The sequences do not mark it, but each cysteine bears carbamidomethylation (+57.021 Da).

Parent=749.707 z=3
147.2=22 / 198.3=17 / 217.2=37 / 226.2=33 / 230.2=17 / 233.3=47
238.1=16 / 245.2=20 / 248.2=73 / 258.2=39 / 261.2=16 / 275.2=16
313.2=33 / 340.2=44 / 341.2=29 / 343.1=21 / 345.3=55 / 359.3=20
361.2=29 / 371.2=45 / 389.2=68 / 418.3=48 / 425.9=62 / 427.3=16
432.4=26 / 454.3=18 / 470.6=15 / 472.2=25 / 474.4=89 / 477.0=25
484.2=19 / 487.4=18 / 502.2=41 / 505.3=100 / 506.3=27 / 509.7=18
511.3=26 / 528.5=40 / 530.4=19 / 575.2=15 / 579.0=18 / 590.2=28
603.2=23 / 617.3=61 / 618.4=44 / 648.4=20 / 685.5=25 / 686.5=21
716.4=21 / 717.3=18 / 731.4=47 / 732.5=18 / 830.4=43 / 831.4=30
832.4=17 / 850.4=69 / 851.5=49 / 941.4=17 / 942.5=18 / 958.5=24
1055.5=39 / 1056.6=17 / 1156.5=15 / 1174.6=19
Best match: FILHHSDPASSPQNVANSPTK
Match confidence: very high
Alternatives: none
Mods: none; Molecular formula: C98H151N29O32; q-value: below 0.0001; Protein: Thioredoxin domain-containing protein 11 (TXNDC11, Q6PKC3); Protein positions: 793-813; Species: Homo sapiens; Neutral mass: 2246.099 Da; Residues whose order the peaks leave open: F1-I2, L3-H4, S6-D7, A16-N17
Peak annotations:
147.2  y1
230.2  y2-18
233.3  a2
248.2  y2
261.2  b2
345.3  y3
425.9  b7^2
432.4  y4
474.4  b8^2
509.7  b9^2
511.3  b4
528.5  y10^2
617.3  y6
648.4  b5
716.4  y7
830.4  y8
850.4  b7
941.4  y9-17
958.5  y9
1055.5  y10
1056.6  y10 13C
1174.6  b11-18

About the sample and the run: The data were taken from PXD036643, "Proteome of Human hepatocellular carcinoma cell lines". Sample species: Homo sapiens. Proteomic profiling of nine commonly used hepatocellular carcinoma cell lines, with each cell line's digest fractionated by high-pH reversed-phase chromatography into six fractions and analysed by data-dependent LC-MS/MS. The aim is a proteome overview of the cell lines and a spectral library for DIA quantification. The runs here are the six fractions of one replicate of the HCCLM3 cell line. Cells lysed in T-PER with sonication, FASP trypsin digestion, high-pH reversed-phase tip fractionation into six fractions; nanoLC C18 80-min gradient on Orbitrap Fusion Lumos, DDA with HCD and ion-trap MS2. The sample: run type: fraction series; strain: HCCLM3; material: cultured cells; health: hepatocellular carcinoma; medium: DMEM with 10% fetal bovine serum; extract: whole-cell lysate tryptic peptides, high-pH reversed-phase fractionated; fraction: 5. Digest: trypsin. Dissociation method: HCD. Fragments were measured at unit resolution, so match them within 0.5 m/z.